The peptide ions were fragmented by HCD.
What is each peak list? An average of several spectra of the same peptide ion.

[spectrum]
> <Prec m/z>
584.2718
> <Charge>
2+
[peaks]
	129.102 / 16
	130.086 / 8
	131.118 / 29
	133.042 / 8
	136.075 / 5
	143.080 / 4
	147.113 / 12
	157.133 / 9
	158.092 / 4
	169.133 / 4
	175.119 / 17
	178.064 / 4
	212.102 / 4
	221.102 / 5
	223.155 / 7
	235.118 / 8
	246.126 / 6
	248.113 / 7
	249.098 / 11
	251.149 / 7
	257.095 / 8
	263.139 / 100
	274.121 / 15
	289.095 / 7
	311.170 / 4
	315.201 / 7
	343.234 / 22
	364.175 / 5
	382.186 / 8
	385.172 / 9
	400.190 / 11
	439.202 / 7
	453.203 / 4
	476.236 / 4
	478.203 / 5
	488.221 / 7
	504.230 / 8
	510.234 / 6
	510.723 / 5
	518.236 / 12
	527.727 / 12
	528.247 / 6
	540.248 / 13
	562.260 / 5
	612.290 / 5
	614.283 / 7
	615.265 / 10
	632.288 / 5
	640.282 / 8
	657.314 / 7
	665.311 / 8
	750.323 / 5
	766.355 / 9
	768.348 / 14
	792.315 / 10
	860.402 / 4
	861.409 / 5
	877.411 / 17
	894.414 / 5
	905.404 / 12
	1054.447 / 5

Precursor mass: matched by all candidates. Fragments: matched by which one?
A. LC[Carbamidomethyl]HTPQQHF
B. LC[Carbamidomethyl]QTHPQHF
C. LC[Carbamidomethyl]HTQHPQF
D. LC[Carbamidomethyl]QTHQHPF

Best fit: D

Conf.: 99%
Fragment annotation: {"133.042": "immonium C(cam)", "235.118": "internal HP", "246.126": "a2", "263.139": "y2", "274.121": "b2", "289.095": "internal C[Carbamidomethyl]Q", "382.186": "y3-18", "400.190": "y3", "439.202": "y7-17(2+)", "453.203": "b7(2+)", "504.230": "internal THQH", "527.727": "y8(2+)", "528.247": "y4", "612.290": "a5", "640.282": "b5", "665.311": "y5", "750.323": "b6-18", "766.355": "y6", "768.348": "b6", "877.411": "a7", "894.414": "y7", "905.404": "b7", "1054.447": "y8"}